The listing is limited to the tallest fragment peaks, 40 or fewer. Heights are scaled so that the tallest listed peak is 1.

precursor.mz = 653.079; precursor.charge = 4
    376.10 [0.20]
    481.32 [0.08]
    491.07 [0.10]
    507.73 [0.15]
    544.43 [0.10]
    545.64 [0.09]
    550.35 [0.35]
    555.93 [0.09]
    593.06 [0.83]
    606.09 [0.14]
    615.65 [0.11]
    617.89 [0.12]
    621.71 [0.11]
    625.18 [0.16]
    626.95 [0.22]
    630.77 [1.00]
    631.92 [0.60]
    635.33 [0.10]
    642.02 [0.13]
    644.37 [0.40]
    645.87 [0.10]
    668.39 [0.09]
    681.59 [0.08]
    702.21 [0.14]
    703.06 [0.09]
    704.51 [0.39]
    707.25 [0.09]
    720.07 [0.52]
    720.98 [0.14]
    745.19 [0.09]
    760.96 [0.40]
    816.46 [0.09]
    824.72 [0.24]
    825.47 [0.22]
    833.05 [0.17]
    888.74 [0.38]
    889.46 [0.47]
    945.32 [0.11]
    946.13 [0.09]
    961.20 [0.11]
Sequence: (tmt)-IFFSDIHFGNIQQINDDGSGR
Chance of being right: 98%
Other candidates: none in contention
Modified residues: a TMT 6/10/11-plex tag on the N-terminus
Explained intensity: 33%
Bond coverage: 7 of 20
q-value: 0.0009
From protein: Prolow-density lipoprotein receptor-related protein 1 (Lrp1, Q91ZX7)
Residues: 2256-2276
Protein's organism: Mus musculus
Neutral mass: 2608.287 Da
Ions assigned: 376.10 y4 | 491.07 y5 | 606.09 y6 | 704.51 b10++ | 720.07 y7 | 720.98 y7 isotope | 760.96 b11++ or y14++ | 824.72 b12++ | 833.05 y8 | 889.46 b13++ | 945.32 b14++ | 961.20 y9

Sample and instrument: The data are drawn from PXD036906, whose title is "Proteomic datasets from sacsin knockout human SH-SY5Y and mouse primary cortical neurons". This one is from Mus musculus. Cleavage enzyme: trypsin. Tandem mass spectra were obtained by CID. Fragments were measured at unit resolution, so match them within 0.5 m/z.